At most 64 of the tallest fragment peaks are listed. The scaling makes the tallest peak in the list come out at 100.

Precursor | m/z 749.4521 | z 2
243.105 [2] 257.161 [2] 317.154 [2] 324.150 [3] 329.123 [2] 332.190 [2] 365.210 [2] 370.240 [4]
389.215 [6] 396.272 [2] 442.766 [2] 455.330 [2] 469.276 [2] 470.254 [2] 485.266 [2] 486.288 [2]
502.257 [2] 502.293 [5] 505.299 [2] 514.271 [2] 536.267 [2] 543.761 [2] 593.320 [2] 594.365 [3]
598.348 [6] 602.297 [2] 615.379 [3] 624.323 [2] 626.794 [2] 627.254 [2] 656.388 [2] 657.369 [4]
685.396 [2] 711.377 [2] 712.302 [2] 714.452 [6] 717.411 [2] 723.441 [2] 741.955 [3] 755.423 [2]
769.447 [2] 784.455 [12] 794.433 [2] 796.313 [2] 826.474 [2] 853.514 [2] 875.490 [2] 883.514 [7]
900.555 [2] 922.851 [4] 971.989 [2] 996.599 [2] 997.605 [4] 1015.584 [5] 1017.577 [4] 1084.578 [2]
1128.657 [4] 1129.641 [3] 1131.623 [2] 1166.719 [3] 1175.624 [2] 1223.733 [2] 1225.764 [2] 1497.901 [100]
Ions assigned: 257.161: b3; 332.190: y3; 370.240: b4; 389.215: y4; 485.266: y5-NH3; 502.293: y5; 598.348: b6; 615.379: y6; 685.396: b7; 714.452: y7; 784.455: b8; 883.514: b9; 900.555: y9; 996.599: b10; 1015.584: y10; 1128.657: y11; 1166.719: b12; 1223.733: b13; 1497.901: prec
Peptide matches:
* KGALLDSVVILGGQK	99%
Mods: none
Calculated monoisotopic mass: 1496.8926 Da
Cleavages seen: 11 of 14
Protein's organism: Mus musculus
Observed mass: 1496.890 Da

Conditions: The analysed material came from Mus musculus. Recorded for this sample: material: sperm from caudal epididymis; time: 8 weeks old; multiplexed genotypes: Tmem232 knockout and wild type. enzyme=trypsin. The instrument was timsTOF Pro. The peak lists were processed by MaxQuant, which moves fragments of known charge to their 1+ m/z.